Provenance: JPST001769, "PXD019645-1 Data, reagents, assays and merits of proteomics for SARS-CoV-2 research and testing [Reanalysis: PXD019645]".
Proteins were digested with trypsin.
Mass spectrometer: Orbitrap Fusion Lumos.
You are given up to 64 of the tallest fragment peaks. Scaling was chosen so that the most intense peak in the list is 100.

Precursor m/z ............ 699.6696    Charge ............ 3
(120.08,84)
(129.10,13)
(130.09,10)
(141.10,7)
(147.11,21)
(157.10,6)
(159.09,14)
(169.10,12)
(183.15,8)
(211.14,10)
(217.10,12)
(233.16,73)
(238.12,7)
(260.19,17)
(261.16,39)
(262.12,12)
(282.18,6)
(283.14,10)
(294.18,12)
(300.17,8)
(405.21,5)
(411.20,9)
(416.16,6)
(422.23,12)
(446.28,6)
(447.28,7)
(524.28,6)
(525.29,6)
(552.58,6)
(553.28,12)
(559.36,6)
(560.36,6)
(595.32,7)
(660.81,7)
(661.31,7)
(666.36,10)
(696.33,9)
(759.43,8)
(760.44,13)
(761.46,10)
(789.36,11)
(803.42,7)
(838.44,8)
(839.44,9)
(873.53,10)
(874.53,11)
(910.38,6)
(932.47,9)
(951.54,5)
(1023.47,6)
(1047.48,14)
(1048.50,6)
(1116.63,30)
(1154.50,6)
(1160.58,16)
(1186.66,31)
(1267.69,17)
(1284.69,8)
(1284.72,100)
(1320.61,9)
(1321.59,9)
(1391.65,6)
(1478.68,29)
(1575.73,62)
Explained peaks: {"y1": 147.11, "y2": 294.18, "y3": 422.23, "y4": 553.28, "y5": 666.36, "y6": 803.42, "y7": 932.47, "y8": 1047.48, "y9": 1160.58, "y10": 1320.61, "y10²⁺": 660.81, "y11": 1391.65, "y11²⁺": 696.33, "y12": 1478.68, "y13": 1575.73, "b2": 261.16, "y1-H2O": 129.10, "y1-NH3": 130.09, "y3-NH3": 405.21, "a2": 233.16, "FN internal": 262.12, "PSAC(cam) internal": 416.16, "Imm-F": 120.08, "y10²⁺ M+1": 661.31}
Best match: FLFNPSAC(cam)LDEHLMQFK
Est. probability: 99%
Close rivals: none
Modified residues: carbamidomethylation on C8
Calculated monoisotopic mass: 2095.9860 Da
Precursor error: +0.5 ppm
Explained intensity: 50%
Neutral mass: 2095.987 Da
Order not fixed by the main ion series: F1-L2, F3-N4